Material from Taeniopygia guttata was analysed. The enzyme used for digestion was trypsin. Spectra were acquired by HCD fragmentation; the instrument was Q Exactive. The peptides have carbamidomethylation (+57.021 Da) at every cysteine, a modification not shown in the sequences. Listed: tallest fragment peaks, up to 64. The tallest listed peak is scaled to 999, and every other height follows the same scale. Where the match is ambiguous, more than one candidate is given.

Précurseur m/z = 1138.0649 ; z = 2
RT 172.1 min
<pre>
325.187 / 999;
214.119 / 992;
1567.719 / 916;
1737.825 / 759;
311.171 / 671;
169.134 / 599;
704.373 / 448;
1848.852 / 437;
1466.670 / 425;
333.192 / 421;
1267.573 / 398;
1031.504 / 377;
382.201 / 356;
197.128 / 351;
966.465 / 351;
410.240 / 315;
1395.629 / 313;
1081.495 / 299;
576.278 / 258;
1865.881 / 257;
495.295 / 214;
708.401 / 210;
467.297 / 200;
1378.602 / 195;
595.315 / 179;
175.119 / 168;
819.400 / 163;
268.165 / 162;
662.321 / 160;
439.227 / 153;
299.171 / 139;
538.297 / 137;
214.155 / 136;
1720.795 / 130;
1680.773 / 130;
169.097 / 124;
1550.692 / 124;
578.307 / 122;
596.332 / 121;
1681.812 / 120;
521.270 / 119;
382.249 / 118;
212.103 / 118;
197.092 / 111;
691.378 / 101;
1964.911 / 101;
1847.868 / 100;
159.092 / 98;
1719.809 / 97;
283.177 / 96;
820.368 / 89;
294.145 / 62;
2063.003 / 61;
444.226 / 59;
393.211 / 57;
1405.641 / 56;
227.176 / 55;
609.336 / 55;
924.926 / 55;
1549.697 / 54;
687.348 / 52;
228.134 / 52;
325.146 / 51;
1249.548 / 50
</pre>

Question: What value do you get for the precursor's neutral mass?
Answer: The calculation (m/z − 1.00728) × 2 returns 2274.115 Da.

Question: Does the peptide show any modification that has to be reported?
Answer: None to report.

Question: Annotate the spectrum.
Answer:
159.092,imm. W
169.134,internal-PV-CO
197.092,b2-NH3
197.128,internal-PV
212.103,internal-NP
214.119,b2
228.134,internal-VQ
283.177,a3
294.145,b3-NH3
299.171,internal-QGI
311.171,b3
325.187,internal-PVQ
333.192,y2
393.211,b4-NH3
410.240,b4
439.227,internal-NPVQ
444.226,y3-H2O
495.295,internal-PVQGI
521.270,b5-NH3
538.297,b5
576.278,y4
595.315,b6
687.348,y5-NH3
691.378,b7-NH3
704.373,y5
708.401,b7
819.400,y6
924.926,y15-NH3^2+
966.465,y7
1031.504,y17^2+
1081.495,y8
1267.573,y9
1378.602,y10-NH3
1395.629,y10
1466.670,y11
1549.697,y12-H2O
1550.692,y12-NH3
1567.719,y12
1719.809,y14-H2O
1720.795,y14-NH3
1737.825,y14
1847.868,y15-H2O
1848.852,y15-NH3
1865.881,y15

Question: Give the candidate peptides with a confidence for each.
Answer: VNPVQGITAQWDFDKNEWK, 0.99

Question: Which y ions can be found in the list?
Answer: y2, y4, y5, y6, y7, y8, y9, y10, y11, y12, y14, y15 and y17.